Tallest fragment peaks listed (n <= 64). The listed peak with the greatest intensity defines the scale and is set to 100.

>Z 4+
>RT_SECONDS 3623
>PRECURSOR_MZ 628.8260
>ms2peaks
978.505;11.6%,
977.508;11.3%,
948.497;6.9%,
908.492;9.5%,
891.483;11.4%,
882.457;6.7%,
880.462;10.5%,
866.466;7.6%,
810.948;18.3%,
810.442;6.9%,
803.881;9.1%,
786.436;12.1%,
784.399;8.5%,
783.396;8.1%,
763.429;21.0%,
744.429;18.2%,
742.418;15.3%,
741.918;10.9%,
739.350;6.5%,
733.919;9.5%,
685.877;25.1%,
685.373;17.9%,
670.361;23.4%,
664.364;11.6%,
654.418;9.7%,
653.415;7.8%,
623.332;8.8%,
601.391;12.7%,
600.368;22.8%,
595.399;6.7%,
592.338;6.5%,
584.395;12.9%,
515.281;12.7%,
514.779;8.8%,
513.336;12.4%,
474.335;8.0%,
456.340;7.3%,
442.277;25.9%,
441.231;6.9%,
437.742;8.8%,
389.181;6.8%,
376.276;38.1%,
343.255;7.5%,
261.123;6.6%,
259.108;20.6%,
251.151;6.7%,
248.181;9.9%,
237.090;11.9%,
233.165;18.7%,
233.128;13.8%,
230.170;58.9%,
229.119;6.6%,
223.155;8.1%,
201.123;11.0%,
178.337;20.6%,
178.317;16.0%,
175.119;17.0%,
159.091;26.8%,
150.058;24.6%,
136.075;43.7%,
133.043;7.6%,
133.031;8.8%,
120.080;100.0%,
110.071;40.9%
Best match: (+42.01)-SFIDPYQHIIVEHQYSHK(+229.16)
Conf.: secure, 99%
Calculated mass: 2511.2749 Da
Precursor mass error: -0.0 ppm
Matched intensity: 46%
Backbone bonds with an ion: 9 of 17
Taxon: Homo sapiens
Observed mass: 2511.275 Da
Fragment assignments:
* 120.080 = F immonium
* 230.170 = intact tag
* 136.075 = Y immonium
* 110.071 = H immonium
* 376.276 = y1+
* 685.877 = y9++ isotope
* 600.368 = y3+
* 763.429 = y4+
* 259.108 = b2-H2O+
* 685.373 = y9++
* 742.418 = y10++ isotope
* 513.336 = y2+
* 891.483 = y5+
* 741.918 = y10++
* 514.779 = y6++
* 810.442 = y11++
* 389.181 = PYQ internal

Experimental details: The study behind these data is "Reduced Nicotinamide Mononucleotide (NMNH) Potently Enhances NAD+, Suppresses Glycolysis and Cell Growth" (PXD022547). Taxon: Homo sapiens. Conditions of this sample: material: cultured cells. For digestion, trypsin was used. The measurements used Orbitrap Fusion Lumos as the mass spectrometer and HCD for fragmentation.